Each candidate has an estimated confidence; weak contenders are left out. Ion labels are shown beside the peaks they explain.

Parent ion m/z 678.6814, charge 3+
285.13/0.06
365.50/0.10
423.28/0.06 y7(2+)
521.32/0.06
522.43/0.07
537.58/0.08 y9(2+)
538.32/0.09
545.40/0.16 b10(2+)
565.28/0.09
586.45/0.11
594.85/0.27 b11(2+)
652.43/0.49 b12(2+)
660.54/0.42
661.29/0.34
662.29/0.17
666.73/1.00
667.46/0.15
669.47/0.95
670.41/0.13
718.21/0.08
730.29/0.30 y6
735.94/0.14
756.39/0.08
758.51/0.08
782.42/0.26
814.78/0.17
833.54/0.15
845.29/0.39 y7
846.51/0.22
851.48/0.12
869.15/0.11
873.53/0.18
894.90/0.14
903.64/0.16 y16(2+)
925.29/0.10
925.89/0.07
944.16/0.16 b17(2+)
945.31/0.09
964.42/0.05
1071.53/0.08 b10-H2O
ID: LNALLHALNEVDPGDWQK selected as M+1 0.75; LNALLHALN(deam)EVDPGDWQK 0.10
Protein's organism: Homo sapiens; Neutral mass: 2033.022 Da (M+1 peak)

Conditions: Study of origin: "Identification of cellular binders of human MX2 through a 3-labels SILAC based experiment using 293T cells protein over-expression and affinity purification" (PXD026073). Biological source: Homo sapiens. Sample conditions: strain: 293T; material: cell lysate; extract: streptavidin affinity purification. Proteolysis was carried out with trypsin. The mass spectrometer used for acquisition was LTQ Orbitrap Velos. Fragments were measured at unit resolution, so match them within 0.5 m/z.